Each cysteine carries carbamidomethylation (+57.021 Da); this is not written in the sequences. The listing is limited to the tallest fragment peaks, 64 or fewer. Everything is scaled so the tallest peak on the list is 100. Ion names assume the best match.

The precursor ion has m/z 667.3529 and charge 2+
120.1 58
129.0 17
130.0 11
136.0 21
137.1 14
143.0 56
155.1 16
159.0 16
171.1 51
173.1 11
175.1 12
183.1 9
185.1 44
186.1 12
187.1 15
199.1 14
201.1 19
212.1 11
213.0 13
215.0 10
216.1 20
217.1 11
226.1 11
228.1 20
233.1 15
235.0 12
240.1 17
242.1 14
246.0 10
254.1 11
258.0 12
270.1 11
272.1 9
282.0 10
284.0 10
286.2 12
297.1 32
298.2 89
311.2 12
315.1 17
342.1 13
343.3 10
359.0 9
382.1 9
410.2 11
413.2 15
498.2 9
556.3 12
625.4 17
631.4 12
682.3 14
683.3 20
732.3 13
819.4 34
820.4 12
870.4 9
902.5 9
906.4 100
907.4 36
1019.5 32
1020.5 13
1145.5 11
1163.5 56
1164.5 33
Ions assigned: 185.1 is y1 +R[Label:13C(6)15N(4)]; 298.2 is y2 +I; 413.2 is y3 +D; 631.4 is y5 +AF; 732.3 is y6 +T; 819.4 is y7 +S; 906.4 is y8 +S; 1019.5 is y9 +I; 1163.5 is y11 +GS; 171.1 is b2 +AV; 228.1 is b3 +G; 315.1 is b4 +S; 297.1 is b4-H2O; 410.2 is b5-H2O; 143.0 is a2; 120.1 is imm F; 820.4 is y7 isotope; 907.4 is y8 isotope; 1020.5 is y9 isotope; 1164.5 is y11 isotope
Sequence: AVGSISSTAFDIR[Label:13C(6)15N(4)], probability 99%
Modified residues: a heavy SILAC label on R13
Chemical formula: C51[13C]6H94N12[15N]4O20
Monoisotopic mass: 1332.6913 Da
Mass error: -0.0 ppm
Backbone bonds with an ion: 10 of 12
Source protein: Clustered mitochondria protein homolog (CLUH, O75153)
Protein's organism: Homo sapiens

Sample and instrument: organism=Homo sapiens. Measurements were performed with Orbitrap Fusion as the instrument. Fragment tolerance: 0.5 m/z.